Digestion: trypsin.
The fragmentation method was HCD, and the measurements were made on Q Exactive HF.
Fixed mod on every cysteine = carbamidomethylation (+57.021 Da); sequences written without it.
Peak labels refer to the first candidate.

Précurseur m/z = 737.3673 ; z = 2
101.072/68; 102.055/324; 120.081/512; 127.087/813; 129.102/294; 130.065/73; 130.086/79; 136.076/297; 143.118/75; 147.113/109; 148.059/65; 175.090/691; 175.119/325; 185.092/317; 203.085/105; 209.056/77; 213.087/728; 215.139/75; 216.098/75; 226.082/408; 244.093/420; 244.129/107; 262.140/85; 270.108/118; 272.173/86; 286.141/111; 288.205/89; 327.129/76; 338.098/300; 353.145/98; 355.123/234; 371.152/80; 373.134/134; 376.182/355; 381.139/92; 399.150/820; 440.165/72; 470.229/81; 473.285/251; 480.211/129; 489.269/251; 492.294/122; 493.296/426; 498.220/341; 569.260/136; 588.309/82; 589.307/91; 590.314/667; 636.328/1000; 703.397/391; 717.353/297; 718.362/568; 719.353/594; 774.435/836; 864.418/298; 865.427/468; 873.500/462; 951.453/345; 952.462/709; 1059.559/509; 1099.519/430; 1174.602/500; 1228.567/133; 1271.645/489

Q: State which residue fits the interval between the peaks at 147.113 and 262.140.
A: Spacing 115.027 -> aspartate (D), residue mass 115.027.

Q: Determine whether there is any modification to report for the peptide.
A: None.

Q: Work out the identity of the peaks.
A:
147.113	y(1)
262.140	y(2)
376.182	y(3)
489.269	y(4)
590.314	y(5)
703.397	y(6)
774.435	y(7)
873.500	y(8)
1059.559	y(10)
1174.602	y(11)
1271.645	y(12)
636.328	y(12)++
203.085	b(2)
129.102	y(1)-H2O
130.086	y(1)-NH3
244.129	y(2)-H2O
175.090	a(2)
270.108	int(PDG)
286.141	int(GEV)
399.150	int(PDGE)
498.220	int(PDGEV)
569.260	int(PDGEVA)
102.055	E immonium

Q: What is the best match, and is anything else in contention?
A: AMPDGEVALTLNDK (very high)
Probable co-eluting peptide: ENEFSFEDNAIR [z=2] - y(1) 175.119, b(2) 244.093, y(2) 288.205, b(3) 373.134, y(4) 473.285, y(5) 588.309, y(6) 717.353, y(7) 864.418, y(8) 951.453